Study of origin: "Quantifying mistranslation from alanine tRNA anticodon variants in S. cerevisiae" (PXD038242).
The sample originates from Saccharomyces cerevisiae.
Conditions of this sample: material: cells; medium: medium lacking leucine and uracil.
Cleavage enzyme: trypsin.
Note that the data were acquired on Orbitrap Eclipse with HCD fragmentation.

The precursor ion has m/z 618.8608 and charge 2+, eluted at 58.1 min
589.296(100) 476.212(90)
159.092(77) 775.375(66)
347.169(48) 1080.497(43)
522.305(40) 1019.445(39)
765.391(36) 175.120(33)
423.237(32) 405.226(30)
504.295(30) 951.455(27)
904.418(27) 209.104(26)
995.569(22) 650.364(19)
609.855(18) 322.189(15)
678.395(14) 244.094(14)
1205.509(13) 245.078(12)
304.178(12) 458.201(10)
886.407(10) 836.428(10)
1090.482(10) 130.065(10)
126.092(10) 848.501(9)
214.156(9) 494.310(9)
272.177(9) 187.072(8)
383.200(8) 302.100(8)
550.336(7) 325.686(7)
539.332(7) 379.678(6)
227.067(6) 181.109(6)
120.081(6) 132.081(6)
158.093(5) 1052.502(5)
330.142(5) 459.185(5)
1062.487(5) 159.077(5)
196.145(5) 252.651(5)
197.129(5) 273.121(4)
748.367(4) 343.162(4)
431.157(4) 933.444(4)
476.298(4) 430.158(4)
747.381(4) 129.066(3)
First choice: QIFK[Acetyl]QYVLR - very likely
Modifications: acetylation on K4
Formula: C59H93N15O14
Monoisotopic mass: 1235.7026 Da
Matched intensity: 12%
Bonds covered: 5 of 8
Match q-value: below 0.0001
Source protein: Pore and endoplasmic reticulum protein of 33 kDa (PER33, Q12144)
Position in protein: 232-240
Organism: Saccharomyces cerevisiae
Precursor neutral mass: 1235.707 Da
Order not fixed by the main ion series: Q1-I2, Y6-L8
Fragment ions:
589.296(100)(?) 476.212(90)(?)
159.092(77)(?) 775.375(66)(?)
347.169(48)(?) 1080.497(43)(?)
522.305(40)(?) 1019.445(39)(?)
765.391(36)(?) 175.120(33)(y1)
423.237(32)(?) 405.226(30)(?)
504.295(30)(?) 951.455(27)(?)
904.418(27)(?) 209.104(26)(?)
995.569(22)(y7) 650.364(19)(?)
609.855(18)(parent-H2O^2) 322.189(15)(?)
678.395(14)(y5) 244.094(14)(?)
1205.509(13)(?) 245.078(12)(?)
304.178(12)(?) 458.201(10)(?)
886.407(10)(?) 836.428(10)(?)
1090.482(10)(?) 130.065(10)(?)
126.092(10)(imm K(ac)-NH3) 848.501(9)(y6)
214.156(9)(a2) 494.310(9)(?)
272.177(9)(?) 187.072(8)(?)
383.200(8)(?) 302.100(8)(?)
550.336(7)(y4) 325.686(7)(?)
539.332(7)(?) 379.678(6)(?)
227.067(6)(?) 181.109(6)(?)
120.081(6)(imm F) 132.081(6)(?)
158.093(5)(y1-NH3) 1052.502(5)(?)
330.142(5)(?) 459.185(5)(?)
1062.487(5)(?) 159.077(5)(?)
196.145(5)(?) 252.651(5)(?)
197.129(5)(?) 273.121(4)(?)
748.367(4)(?) 343.162(4)(?)
431.157(4)(?) 933.444(4)(?)
476.298(4)(?) 430.158(4)(?)
747.381(4)(?) 129.066(3)(?)